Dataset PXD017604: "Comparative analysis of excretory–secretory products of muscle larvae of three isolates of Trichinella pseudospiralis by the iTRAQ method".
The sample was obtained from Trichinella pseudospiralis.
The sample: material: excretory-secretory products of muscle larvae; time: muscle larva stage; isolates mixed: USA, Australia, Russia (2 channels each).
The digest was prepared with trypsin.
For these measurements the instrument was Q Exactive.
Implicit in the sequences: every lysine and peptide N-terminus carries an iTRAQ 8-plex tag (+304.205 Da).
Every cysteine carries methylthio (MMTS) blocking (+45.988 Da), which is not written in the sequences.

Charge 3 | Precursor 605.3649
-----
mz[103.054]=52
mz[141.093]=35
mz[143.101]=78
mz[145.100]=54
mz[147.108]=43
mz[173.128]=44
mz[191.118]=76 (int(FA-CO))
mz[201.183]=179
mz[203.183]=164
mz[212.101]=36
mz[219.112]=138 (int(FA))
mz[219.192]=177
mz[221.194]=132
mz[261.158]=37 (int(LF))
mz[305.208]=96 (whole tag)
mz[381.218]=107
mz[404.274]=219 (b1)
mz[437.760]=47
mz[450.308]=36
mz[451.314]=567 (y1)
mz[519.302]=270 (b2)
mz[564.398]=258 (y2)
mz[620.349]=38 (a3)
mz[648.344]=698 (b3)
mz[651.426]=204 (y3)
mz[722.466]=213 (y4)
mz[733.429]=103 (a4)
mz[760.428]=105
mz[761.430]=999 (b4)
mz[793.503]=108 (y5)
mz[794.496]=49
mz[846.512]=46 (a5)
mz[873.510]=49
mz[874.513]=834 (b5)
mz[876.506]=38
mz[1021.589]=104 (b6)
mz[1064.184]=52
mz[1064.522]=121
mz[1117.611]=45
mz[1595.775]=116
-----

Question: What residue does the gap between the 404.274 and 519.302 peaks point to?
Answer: Here the gap is 115.028, a match for aspartate (D) with its residue mass of 115.027.

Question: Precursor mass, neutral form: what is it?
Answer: Taking the proton mass 1.00728 off the m/z and then multiplying by 3 gives 1813.073 Da.

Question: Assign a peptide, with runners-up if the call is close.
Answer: VDELLFAASLK, probability 99%

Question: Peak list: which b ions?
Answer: b1, b2, b3, b4, b5 and b6.

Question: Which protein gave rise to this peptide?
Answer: Uncharacterized protein (T4E_1301, A0A0V0YG12), residues 63 to 73; it is shared, with other genes numbering 3.

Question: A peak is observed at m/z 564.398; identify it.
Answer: You are looking at y2 at m/z 564.398, which corresponds to the last 2 residues (LK), charge 1+.